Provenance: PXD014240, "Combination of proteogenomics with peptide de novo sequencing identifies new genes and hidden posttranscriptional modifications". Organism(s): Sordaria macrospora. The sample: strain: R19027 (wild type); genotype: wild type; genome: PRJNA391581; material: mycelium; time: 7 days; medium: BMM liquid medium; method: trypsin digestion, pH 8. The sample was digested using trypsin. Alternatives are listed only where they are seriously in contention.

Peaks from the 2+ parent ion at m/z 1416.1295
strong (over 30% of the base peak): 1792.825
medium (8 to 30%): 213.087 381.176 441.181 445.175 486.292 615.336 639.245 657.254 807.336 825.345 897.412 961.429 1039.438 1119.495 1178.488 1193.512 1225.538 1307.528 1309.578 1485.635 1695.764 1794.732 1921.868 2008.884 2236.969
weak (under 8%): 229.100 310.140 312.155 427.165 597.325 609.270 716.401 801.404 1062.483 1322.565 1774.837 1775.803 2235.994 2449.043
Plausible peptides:
- DVPAPDPMSEPPLYEMTC(cam)ADEPLEK: confident
Modified residues: carbamidomethylation on C18
Precursor mass error: +2.0 ppm
Share of listed intensity explained: 69%
From protein: Multicopper oxidase (SMACR_03042, A0A8S8ZTW7)
Precursor neutral mass: 2830.244 Da
Order taken from the database: D1-P3, P5-D6, P7-M8, P12-L13, A19-D20, P22-K25
Fragment matches: 213.087 [internal PD], 229.100 [internal PM], 310.140 [internal PDP], 312.155 [b3], 381.176 [internal PAPD], 441.181 [internal PDPM], 445.175 [internal PMSE], 486.292 [y4], 597.325 [y5-H2O], 609.270 [internal PAPDPM], 615.336 [y5], 657.254 [internal PDPMSE], 801.404 [y7], 961.429 [y8], 1039.438 [b10], 1062.483 [y9], 1193.512 [y10], 1322.565 [y11], 1485.635 [y12], 1695.764 [y14], 1774.837 [y15-H2O], 1775.803 [y15-NH3], 1792.825 [y15], 1921.868 [y16], 2008.884 [y17], 2236.969 [y19], 2449.043 [y21]